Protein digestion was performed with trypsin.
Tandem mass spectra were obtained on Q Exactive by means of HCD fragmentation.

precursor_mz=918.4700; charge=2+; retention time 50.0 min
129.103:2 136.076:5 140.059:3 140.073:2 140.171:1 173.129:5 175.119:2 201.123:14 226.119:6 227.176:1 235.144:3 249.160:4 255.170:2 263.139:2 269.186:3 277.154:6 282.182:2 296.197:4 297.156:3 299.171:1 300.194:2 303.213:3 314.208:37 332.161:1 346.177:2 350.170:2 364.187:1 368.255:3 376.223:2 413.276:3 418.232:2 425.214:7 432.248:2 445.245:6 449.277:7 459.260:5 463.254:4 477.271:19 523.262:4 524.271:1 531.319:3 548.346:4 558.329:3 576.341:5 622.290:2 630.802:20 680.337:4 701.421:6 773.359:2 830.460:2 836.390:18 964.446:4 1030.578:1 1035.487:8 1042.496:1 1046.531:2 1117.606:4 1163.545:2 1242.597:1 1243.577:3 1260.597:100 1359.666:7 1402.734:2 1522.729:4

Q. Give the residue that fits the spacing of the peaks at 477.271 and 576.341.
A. Difference 99.070, in line with valine (V) (residue mass 99.068).

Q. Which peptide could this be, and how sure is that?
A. SLLYVPQAQPSESFNR
Probability: 99%

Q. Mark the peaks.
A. 175.119 [y1+ +R] | 523.262 [y4+ +SFN] | 836.390 [y7+ +PSE] | 964.446 [y8+ +Q] | 1035.487 [y9+ +A] | 1163.545 [y10+ +Q] | 1260.597 [y11+ +P] | 630.802 [y11++] | 1359.666 [y12+ +V] | 680.337 [y12++] | 1522.729 [y13+ +Y] | 201.123 [b2+ +SL] | 314.208 [b3+ +L] | 477.271 [b4+ +Y] | 576.341 [b5+ +V] | 1242.597 [y11-H2O+] | 1243.577 [y11-NH3+] | 622.290 [y11-NH3++] | 296.197 [b3-H2O+] | 459.260 [b4-H2O+] | 558.329 [b5-H2O+] | 173.129 [a2+] | 449.277 [a4+] | 548.346 [a5+] | 226.119 [int PQ] | 227.176 [int LL] | 235.144 [int YV-CO] | 249.160 [int LY-CO] | 263.139 [int YV] | 277.154 [int LY] | 297.156 [int PQA] | 376.223 [int LYV] | 425.214 [int PQAQ] | 136.076 [imm. Y]